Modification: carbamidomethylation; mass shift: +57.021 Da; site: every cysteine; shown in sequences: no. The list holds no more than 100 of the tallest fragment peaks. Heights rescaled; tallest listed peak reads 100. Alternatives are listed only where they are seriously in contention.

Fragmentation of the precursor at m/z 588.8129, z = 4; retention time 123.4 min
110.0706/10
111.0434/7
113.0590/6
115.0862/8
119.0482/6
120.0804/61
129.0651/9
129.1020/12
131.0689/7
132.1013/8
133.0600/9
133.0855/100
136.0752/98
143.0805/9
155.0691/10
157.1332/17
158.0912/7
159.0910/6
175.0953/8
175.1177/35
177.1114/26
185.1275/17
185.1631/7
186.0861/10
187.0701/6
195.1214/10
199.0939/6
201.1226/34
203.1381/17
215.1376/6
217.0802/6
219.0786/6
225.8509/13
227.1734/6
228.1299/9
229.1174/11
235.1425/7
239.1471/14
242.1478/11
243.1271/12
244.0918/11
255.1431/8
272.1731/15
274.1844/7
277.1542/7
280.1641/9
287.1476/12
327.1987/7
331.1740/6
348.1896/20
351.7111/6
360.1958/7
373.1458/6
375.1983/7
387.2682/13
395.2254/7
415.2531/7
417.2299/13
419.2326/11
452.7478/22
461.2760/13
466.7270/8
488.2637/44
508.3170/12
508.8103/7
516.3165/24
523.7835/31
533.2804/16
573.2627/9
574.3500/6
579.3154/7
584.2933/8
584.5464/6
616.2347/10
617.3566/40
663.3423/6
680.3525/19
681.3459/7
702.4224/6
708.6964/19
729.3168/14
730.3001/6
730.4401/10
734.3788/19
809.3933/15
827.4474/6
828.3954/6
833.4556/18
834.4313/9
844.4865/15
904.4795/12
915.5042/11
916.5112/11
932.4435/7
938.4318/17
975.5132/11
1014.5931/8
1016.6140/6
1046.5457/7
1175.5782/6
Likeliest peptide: LAYLLQQTDEYVANLTELVR
Match confidence: 99%
Modifications: none | Molecular formula: C106H170N26O34 | Monoisotopic mass: 2351.2373 Da | Explained intensity: 28% | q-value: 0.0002 | Measured neutral mass: 2351.222 Da | Residues whose order the peaks leave open: L1-A2, Q7-D9
Fragment annotation: imm. Y (136.0752); y5+ (617.3566); y1+ (175.1177); y4+ (516.3165); b3+ (348.1896); a2+ (157.1332); b2+ (185.1275); y7+ (844.4865); b4+ (461.2760); y3+ (387.2682); y8+ 13C (916.5112); y8+ (915.5042); y6+ (730.4401); y9+ (1014.5931); y1-NH3+ (158.0912); b9+ (1046.5457); y2+ (274.1844); b5+ (574.3500); b10+ (1175.5782); precursor-NH3++++ (584.5464); y7-NH3+ (827.4474); b6+ (702.4224)

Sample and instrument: The sample comes from Homo sapiens. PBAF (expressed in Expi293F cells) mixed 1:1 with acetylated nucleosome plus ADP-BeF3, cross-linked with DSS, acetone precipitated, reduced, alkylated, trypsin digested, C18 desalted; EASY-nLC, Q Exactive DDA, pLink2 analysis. The sample: strain: Expi293F; material: purified recombinant PBAF complex bound to acetylated nucleosome; treatment: DSS cross-linking with ADP-BeF3. Protease used: trypsin. Setup: Q Exactive, HCD.